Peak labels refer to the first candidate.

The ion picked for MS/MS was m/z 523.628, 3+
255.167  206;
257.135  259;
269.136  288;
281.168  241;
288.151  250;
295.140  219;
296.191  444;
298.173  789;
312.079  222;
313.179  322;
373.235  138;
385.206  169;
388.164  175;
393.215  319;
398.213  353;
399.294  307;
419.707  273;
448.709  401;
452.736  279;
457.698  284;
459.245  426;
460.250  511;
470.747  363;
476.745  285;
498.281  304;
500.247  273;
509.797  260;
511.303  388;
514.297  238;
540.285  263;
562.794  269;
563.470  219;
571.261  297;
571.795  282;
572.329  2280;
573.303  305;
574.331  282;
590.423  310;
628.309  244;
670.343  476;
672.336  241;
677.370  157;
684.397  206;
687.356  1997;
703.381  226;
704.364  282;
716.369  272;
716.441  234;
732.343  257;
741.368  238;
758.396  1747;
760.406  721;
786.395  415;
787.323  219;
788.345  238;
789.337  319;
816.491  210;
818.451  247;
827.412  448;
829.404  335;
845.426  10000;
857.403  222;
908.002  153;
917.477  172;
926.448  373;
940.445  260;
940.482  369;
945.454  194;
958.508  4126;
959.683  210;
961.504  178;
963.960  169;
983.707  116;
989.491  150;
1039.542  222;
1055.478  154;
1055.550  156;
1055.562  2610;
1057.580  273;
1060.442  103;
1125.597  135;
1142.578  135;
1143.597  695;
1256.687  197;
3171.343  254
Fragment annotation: y3 = 459.245, y4 = 572.329, y5 = 687.356, y6 = 758.396, y7 = 845.426, y8 = 958.508, y9 = 1055.562, y10 2+ = 571.795, y6-NH3 = 741.368, y7-H2O = 827.412, y10-H2O 2+ = 562.794, int LSP = 298.173, int SPLS = 385.206
Candidates:
  SLILSPLSADLFHR (confidence 0.99)
Modified residues: none; Theoretical neutral mass: 1567.8722 Da; Explained intensity: 57%; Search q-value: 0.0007; Organism: Mus musculus; Termini: one end was not made by the enzyme; Stretches of unproven order: S1-L4, F12-R14

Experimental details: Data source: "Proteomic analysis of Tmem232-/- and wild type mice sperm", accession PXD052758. organism=Mus musculus. Digested with trypsin. Run on timsTOF Pro. These are deconvoluted peaks, so an ion of higher charge, the precursor included, can appear at its 1+ m/z.